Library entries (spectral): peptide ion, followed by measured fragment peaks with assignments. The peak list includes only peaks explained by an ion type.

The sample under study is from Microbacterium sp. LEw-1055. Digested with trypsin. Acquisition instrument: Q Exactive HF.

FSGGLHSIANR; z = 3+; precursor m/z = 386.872
(86.097;36) "imm L/I"
(110.071;32) "imm H"
(112.087;1) "imm R-NH3"
(120.081;100) "imm F"
(145.061;1) "int SG"
(157.134;12) "int IA-CO"
(158.093;2) "y1-NH3"
(173.128;1) "int SI-CO"
(175.119;13) "y1"
(185.129;3) "int IA"
(201.123;1) "int SI"
(202.082;4) "int SGG"
(207.112;7) "a2"
(225.100;1) "int HS"
(272.134;3) "y2-NH3"
(360.198;6) "y3"
(473.280;3) "y4"
(560.315;15) "y5"
(697.376;7) "y6"
ID confidence: 99%

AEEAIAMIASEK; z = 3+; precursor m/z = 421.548
(102.055;45) "imm E"
(104.053;60) "imm M"
(129.102;42) "y1-H2O"
(130.086;30) "y1-NH3"
(147.113;45) "y1"
(157.133;15) "int AI-CO"
(173.092;85) "a2"
(185.128;20) "int AI"
(201.087;100) "b2"
(217.082;5) "int SE"
(258.145;19) "y2-H2O"
(276.155;9) "y2"
(312.119;7) "b3-H2O"
(330.130;33) "b3"
(363.183;33) "y3"
(401.168;20) "b4"
(416.213;5) "y4-H2O"
(434.224;54) "y4"
(547.309;20) "y5"
(678.351;6) "y6"
ID confidence: 99%